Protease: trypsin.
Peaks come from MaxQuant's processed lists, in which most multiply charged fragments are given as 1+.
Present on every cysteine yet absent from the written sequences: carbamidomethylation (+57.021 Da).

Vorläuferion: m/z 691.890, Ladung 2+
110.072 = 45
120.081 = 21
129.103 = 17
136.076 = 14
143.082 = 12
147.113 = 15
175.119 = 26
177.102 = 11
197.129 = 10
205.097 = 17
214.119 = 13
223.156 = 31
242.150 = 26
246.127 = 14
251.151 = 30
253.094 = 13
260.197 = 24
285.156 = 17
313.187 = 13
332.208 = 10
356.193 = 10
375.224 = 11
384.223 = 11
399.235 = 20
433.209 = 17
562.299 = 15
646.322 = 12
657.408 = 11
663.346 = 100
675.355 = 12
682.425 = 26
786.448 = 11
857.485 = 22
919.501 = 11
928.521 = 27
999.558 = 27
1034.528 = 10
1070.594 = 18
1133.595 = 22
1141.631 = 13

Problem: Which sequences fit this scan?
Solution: AAVAAAAAELQLGAR
Probability: 99%

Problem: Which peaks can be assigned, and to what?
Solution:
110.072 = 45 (unassigned)
120.081 = 21 (unassigned)
129.103 = 17 (unassigned)
136.076 = 14 (unassigned)
143.082 = 12 (b2)
147.113 = 15 (unassigned)
175.119 = 26 (y1)
177.102 = 11 (unassigned)
197.129 = 10 (unassigned)
205.097 = 17 (unassigned)
214.119 = 13 (int(AAA))
223.156 = 31 (unassigned)
242.150 = 26 (b3)
246.127 = 14 (unassigned)
251.151 = 30 (unassigned)
253.094 = 13 (unassigned)
260.197 = 24 (unassigned)
285.156 = 17 (int(AAAA))
313.187 = 13 (b4)
332.208 = 10 (unassigned)
356.193 = 10 (unassigned)
375.224 = 11 (unassigned)
384.223 = 11 (b5)
399.235 = 20 (y4-NH3)
433.209 = 17 (unassigned)
562.299 = 15 (unassigned)
646.322 = 12 (unassigned)
657.408 = 11 (y6)
663.346 = 100 (unassigned)
675.355 = 12 (unassigned)
682.425 = 26 (unassigned)
786.448 = 11 (y7)
857.485 = 22 (y8)
919.501 = 11 (unassigned)
928.521 = 27 (y9)
999.558 = 27 (y10)
1034.528 = 10 (unassigned)
1070.594 = 18 (y11)
1133.595 = 22 (unassigned)
1141.631 = 13 (y12)

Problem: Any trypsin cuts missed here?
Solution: The peptide contains none.

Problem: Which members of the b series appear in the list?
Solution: b2, b3, b4 and b5.